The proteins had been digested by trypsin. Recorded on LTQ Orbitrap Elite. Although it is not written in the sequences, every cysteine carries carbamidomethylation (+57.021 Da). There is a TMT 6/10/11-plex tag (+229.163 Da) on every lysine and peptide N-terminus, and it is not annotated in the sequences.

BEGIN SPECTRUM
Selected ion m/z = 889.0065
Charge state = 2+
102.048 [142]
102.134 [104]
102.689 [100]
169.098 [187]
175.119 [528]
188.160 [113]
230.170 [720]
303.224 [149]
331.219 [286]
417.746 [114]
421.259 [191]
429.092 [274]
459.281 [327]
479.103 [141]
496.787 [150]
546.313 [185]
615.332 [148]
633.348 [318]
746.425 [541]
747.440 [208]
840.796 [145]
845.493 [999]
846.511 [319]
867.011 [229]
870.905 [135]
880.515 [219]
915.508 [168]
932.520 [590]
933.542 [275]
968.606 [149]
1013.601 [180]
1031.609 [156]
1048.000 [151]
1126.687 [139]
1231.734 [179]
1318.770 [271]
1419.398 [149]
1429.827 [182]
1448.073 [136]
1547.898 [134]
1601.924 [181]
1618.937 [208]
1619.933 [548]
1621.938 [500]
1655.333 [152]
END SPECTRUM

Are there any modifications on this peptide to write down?
None.

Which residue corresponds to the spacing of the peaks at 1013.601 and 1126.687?
It works out to 113.086, which fits leucine or isoleucine (L/I) (residue mass 113.084).

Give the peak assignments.
175.119 (y1), 421.259 (y3), 932.520 (y8), 1031.609 (y9), 1231.734 (y11), 1318.770 (y12), 331.219 (b1), 459.281 (b2), 546.313 (b3), 633.348 (b4), 746.425 (b5), 845.493 (b6), 1013.601 (b8), 1126.687 (b9), 915.508 (y8-NH3), 615.332 (b4-H2O), 303.224 (a1), 880.515 (parent-NH3 2+), 169.098 (PA internal), 230.170 (tag ion)

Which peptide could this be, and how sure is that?
TQSSLVPALTEFVR - confident

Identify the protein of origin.
Protein CutA (Cuta, Q6MGD0), residues 123 to 136.

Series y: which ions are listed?
y1, y3, y8, y9, y11 and y12.

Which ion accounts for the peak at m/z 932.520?
m/z 932.520: y8, the last 8 residues (PALTEFVR), charge 1+.

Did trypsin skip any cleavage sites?
Missed cleavages: none.